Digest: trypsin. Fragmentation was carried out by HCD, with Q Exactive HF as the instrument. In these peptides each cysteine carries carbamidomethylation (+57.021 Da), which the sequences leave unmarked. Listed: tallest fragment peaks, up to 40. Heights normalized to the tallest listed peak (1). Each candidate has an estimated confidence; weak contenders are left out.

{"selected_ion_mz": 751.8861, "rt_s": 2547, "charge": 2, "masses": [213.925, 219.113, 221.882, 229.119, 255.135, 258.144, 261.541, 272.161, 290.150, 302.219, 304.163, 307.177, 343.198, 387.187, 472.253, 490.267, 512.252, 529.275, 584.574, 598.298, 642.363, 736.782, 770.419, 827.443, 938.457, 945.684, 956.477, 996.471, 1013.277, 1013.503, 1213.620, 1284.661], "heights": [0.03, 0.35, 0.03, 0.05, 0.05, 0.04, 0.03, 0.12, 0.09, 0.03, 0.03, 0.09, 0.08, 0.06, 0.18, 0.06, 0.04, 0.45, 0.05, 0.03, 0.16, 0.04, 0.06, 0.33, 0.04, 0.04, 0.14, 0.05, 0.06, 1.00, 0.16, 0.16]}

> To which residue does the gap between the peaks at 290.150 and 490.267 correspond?
Observed 200.117, residue mass 200.116, matched to lysine (K) with lactylation.

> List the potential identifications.
FAAK[Lactyl]GEGQLGPAER
Chance of being right: 0.90
Also possible: n/a

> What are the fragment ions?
{"219.11": "b_2", "258.14": "int K[Lactyl]G", "272.16": "int AK[Lactyl]", "290.15": "b_3", "304.16": "y_2", "343.20": "int AAK[Lactyl]", "387.19": "int K[Lactyl]GE", "472.25": "y_4", "490.27": "b_4", "512.25": "y_5-NH3", "529.28": "y_5", "642.36": "y_6", "770.42": "y_7", "827.44": "y_8", "956.48": "y_9", "996.47": "y_10-NH3", "1013.50": "y_10", "1213.62": "y_11", "1284.66": "y_12"}

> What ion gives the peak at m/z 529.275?
m/z 529.275 is due to y_5, that is, the last 5 residues (GPAER), charge 1+.